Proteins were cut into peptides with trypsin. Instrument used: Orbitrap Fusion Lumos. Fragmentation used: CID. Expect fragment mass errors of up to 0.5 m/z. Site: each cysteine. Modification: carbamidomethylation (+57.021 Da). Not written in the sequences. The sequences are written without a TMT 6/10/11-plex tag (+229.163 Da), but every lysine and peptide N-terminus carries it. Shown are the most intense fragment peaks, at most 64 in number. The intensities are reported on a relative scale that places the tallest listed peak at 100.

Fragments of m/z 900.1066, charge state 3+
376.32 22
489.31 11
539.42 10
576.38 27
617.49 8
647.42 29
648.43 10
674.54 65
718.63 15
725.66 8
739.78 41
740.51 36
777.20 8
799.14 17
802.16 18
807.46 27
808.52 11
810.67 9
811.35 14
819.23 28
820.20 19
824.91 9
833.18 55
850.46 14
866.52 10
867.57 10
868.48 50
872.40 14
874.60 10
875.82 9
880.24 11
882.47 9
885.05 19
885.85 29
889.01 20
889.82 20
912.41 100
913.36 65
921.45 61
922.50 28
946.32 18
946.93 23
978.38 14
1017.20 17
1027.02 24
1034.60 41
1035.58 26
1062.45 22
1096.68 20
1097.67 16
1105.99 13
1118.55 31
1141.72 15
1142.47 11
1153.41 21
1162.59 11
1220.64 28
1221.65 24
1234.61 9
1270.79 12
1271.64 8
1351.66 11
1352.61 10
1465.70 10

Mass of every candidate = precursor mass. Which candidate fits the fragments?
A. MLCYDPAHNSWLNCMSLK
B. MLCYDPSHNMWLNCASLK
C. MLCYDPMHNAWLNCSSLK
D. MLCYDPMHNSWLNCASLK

It is B, MLCYDPSHNMWLNCASLK.

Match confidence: 99%
Ions assigned:
| m/z | ion |
|---|---|
| 376.32 | y1 |
| 489.31 | y2 |
| 576.38 | y3 |
| 647.42 | y4 |
| 807.46 | y5 |
| 921.45 | y6 |
| 1034.60 | y7 |
| 1220.64 | y8 |
| 1351.66 | y9 |
| 1465.70 | y10 |
| 802.16 | y11++ |
| 912.41 | b5 |
| 617.49 | b8++ |
| 674.54 | b9++ |
| 739.78 | b10++ |
| 833.18 | b11++ |
| 946.32 | b13++ |
| 1062.45 | b15++ |
| 885.05 | y13-H2O++ |
| 648.43 | y4 13C |
| 808.52 | y5 13C |
| 913.36 | b5 13C |
| 922.50 | y6 13C |
| 1035.58 | y7 13C |
| 1221.65 | y8 13C |
| 1352.61 | y9 13C |